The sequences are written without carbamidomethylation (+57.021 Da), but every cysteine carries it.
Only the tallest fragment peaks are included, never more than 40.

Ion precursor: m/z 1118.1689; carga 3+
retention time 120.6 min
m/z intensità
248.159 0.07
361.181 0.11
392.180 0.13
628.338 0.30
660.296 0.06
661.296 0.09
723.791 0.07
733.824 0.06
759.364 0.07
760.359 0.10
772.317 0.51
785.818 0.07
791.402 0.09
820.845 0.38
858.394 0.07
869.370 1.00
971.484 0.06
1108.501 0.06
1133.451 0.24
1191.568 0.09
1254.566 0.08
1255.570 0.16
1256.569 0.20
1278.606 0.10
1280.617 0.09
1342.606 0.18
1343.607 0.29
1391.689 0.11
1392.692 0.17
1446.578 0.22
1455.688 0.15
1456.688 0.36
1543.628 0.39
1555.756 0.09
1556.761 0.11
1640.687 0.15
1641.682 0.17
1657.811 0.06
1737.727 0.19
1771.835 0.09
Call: ATALEMGTTIDADLPDPPPPSEPEEESEEER
Estimated probability: 60%
Not ruled out: n/a
Precursor neutral mass: 3351.485 Da
Matched peaks: 1133.451 (y9) | 1446.578 (y12) | 723.791 (y12^2) | 1543.628 (y13) | 772.317 (y13^2) | 1640.687 (y14) | 820.845 (y14^2) | 1737.727 (y15) | 869.370 (y15^2) | 858.394 (b9-H2O) | 971.484 (b10-H2O) | 1641.682 (y14 iso1)

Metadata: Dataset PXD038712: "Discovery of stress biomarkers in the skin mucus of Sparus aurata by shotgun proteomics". The sample was sourced from Sparus aurata. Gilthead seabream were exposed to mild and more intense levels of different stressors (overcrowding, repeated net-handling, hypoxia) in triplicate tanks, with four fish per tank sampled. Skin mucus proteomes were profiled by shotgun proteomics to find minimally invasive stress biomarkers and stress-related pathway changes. Sample details: material: skin mucus; treatment: hypoxia. The sample was digested using trypsin. The data come from Q Exactive.